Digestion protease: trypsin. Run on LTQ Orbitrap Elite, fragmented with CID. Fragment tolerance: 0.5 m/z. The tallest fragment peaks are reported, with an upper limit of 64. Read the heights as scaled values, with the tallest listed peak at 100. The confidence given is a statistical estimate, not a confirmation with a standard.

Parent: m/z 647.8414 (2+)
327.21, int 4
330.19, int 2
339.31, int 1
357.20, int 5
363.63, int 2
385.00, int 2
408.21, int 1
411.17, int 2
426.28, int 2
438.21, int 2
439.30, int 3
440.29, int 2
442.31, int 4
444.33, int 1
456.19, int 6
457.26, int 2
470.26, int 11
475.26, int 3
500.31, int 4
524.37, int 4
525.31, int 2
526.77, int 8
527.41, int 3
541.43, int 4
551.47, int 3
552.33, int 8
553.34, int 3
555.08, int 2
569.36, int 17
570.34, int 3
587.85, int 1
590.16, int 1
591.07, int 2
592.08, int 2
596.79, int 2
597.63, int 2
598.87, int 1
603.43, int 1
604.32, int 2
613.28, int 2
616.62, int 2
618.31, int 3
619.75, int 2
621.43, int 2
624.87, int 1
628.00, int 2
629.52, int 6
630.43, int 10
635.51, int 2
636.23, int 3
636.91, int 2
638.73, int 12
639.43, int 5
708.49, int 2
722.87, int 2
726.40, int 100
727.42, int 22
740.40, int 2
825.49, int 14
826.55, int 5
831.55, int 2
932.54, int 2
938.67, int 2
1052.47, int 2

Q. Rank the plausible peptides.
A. IENLVPEHTSR
Estimated confidence: 0.99

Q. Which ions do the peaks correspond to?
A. 357.20 (b3); 442.31 (a4); 470.26 (b4); 500.31 (y4); 526.77 (y9++); 541.43 (a5); 551.47 (b5-H2O); 552.33 (b5-NH3); 553.34 (b5-NH3 M+1); 569.36 (b5); 570.34 (b5 M+1); 638.73 (prec-H2O++); 708.49 (y6-H2O); 726.40 (y6); 727.42 (y6 M+1); 825.49 (y7); 826.55 (y7 M+1)

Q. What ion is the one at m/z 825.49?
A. The signal at m/z 825.49 corresponds to y7, namely the last 7 residues (VPEHTSR), charge 1+.

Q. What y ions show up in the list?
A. y4, y6, y7 and y9.

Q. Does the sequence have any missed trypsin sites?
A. No missed sites.